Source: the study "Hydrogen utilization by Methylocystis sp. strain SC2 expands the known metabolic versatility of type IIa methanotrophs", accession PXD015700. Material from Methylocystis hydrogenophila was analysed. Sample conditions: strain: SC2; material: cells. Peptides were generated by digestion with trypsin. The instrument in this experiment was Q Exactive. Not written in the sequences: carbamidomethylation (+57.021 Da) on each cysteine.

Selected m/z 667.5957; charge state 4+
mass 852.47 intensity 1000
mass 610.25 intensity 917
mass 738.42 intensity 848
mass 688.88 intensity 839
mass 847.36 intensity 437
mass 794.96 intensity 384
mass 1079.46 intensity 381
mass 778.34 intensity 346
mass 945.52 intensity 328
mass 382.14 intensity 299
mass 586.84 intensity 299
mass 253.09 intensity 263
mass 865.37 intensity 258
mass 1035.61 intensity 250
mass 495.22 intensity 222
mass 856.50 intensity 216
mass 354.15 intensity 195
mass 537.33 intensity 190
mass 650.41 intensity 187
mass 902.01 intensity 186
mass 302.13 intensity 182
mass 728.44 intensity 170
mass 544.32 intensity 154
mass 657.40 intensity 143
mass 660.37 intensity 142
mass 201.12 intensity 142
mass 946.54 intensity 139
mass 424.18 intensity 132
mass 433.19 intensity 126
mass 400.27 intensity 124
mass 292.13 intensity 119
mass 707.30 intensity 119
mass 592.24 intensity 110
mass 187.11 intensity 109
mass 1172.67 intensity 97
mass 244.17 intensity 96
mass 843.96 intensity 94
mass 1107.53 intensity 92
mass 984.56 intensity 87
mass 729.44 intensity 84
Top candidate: DHEIDPASVN[Deamidated]IVGFHGQTVLHRPK - 0.99
Modifications: deamidation on N10; Precursor mass error: -1.0 ppm; Source protein: Anhydro-N-acetylmuramic acid kinase (anmK, A0A3G8M3B6)
Annotated peaks: 244.17 -> y2, 400.27 -> y3, 537.33 -> y4, 650.41 -> y5, 1035.61 -> y9, 1172.67 -> y10, 586.84 -> y10++, 660.37 -> y11++, 688.88 -> y12++, 738.42 -> y13++, 794.96 -> y14++, 852.47 -> y15++, 902.01 -> y16++, 945.52 -> y17++, 253.09 -> b2, 382.14 -> b3, 495.22 -> b4, 610.25 -> b5, 707.30 -> b6, 354.15 -> b6++, 778.34 -> b7, 865.37 -> b8, 433.19 -> b8++, 1079.46 -> b10, 843.96 -> y15-NH3++, 592.24 -> b5-H2O, 847.36 -> b8-H2O, 424.18 -> b8-H2O++, 187.11 -> int. SV, 201.12 -> int. TV, 302.13 -> int. SVN[Deamidated]